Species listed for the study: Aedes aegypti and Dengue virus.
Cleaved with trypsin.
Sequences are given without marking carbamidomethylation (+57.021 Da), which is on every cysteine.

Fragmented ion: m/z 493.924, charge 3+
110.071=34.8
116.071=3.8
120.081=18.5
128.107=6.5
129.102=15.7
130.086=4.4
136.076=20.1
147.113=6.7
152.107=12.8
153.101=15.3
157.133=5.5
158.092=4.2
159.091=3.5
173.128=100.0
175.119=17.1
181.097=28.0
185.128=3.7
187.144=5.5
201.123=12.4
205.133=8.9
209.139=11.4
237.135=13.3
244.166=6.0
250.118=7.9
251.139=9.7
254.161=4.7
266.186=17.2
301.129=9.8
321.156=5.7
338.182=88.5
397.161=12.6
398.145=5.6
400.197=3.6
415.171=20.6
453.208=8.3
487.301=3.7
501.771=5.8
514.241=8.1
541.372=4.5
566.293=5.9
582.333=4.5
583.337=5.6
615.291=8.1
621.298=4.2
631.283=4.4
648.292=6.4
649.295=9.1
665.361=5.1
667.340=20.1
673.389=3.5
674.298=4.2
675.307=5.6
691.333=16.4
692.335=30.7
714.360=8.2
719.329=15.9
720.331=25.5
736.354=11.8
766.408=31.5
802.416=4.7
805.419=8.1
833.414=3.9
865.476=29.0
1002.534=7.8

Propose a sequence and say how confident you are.
SLNYHVVTLDYR [0.99]

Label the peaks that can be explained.
110.071 imm. H, 136.076 imm. Y, 158.092 y_1-NH3, 173.128 a_2, 175.119 y_1, 201.123 b_2, 209.139 int HV-CO, 237.135 int HV, 301.129 int YH, 321.156 y_2-NH3, 338.182 y_2, 400.197 int YHV, 415.171 int NYH, 453.208 y_3, 501.771 y_8++, 514.241 int NYHV, 566.293 y_4, 615.291 b_5, 667.340 y_5, 714.360 b_6, 766.408 y_6, 865.476 y_7, 1002.534 y_8

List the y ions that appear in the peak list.
y1, y2, y3, y4, y5, y6, y7 and y8.

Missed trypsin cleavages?
Zero missed sites.